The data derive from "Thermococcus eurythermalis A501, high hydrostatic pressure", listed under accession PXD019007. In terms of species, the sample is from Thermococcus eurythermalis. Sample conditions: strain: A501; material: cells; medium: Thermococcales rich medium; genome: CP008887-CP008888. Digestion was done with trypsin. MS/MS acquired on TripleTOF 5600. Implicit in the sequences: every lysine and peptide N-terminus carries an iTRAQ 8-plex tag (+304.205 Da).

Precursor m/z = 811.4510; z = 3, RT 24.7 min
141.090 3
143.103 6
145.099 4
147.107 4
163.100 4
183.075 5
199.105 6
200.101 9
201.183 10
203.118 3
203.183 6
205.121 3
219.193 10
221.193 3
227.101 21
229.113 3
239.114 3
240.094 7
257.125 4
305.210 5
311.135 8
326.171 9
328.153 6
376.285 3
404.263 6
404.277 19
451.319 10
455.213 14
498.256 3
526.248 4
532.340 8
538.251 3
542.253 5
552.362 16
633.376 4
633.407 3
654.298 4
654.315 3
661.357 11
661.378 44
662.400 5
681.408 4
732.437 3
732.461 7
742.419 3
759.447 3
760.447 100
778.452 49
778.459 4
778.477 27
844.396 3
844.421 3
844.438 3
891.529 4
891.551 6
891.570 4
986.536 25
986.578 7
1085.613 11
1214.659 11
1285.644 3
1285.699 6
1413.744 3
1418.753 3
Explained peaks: int(AQ) at 200.101; int(PE) at 227.101; int(QQ) at 257.125; intact tag at 305.210; int(EVP) at 326.171; a1 at 376.285; b1 at 404.277; y1 at 451.319; int(EVPE) at 455.213; int(PEVEA) at 526.248; b2 at 532.340; y2 at 552.362; a3 at 633.376; b3 at 661.378; y3 at 681.408; b4 at 760.447; y4 at 778.459; y5 at 891.551; b6 at 986.536; b7 at 1085.613; b8 at 1214.659; b9 at 1285.699; b10 at 1413.744
Possible sequences:
  VQEVPEVEAQQLPETK (0.99)
Modified residues: only the fixed ones | Chemical formula: C93[13C]14H178N26[15N]2O35 | Bond coverage: 14 of 15 | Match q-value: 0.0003 | Source protein: NADH dehydrogenase (TEU_08450, A0A097QV53) | Location: 13-28 | Stretches of unproven order: P5-E6